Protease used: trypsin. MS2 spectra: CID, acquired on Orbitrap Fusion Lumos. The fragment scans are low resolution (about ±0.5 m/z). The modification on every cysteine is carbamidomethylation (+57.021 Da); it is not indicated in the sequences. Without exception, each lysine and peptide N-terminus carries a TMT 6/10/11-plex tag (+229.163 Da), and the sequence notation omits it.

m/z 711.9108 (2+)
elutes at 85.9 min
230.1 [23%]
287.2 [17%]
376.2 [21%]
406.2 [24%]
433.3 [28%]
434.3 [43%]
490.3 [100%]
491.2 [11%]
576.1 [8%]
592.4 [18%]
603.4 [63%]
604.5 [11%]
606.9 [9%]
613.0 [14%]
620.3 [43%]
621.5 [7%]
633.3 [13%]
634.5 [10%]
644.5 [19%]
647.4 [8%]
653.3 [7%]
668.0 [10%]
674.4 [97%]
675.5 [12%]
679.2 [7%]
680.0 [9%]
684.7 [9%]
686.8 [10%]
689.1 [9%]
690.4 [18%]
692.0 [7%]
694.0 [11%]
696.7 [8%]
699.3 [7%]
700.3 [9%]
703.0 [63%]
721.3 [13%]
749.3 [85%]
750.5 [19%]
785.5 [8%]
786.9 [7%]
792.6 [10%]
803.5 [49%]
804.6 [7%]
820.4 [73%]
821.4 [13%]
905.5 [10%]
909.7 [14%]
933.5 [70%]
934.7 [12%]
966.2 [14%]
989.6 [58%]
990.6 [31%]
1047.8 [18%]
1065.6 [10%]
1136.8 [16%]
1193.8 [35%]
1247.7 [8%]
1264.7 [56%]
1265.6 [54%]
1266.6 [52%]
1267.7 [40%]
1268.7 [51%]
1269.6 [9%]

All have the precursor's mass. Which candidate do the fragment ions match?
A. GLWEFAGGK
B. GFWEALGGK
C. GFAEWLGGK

B, GFWEALGGK. Match counts for b and y ions: 8 for A, 15 for B and 13 for C.

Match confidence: 99%
Matched peaks:
376.2,y1+
433.3,y2+
490.3,y3+
603.4,y4+
674.4,y5+
803.5,y6+
989.6,y7+
1136.8,y8+
287.2,b1+
434.3,b2+
620.3,b3+
749.3,b4+
820.4,b5+
933.5,b6+
785.5,y6-H2O+
406.2,a2+
592.4,a3+
721.3,a4+
905.5,a6+
703.0,p-H2O++
491.2,y3+ M+1
604.5,y4+ M+1
621.5,b3+ M+1
675.5,y5+ M+1
750.5,b4+ M+1
804.6,y6+ M+1
821.4,b5+ M+1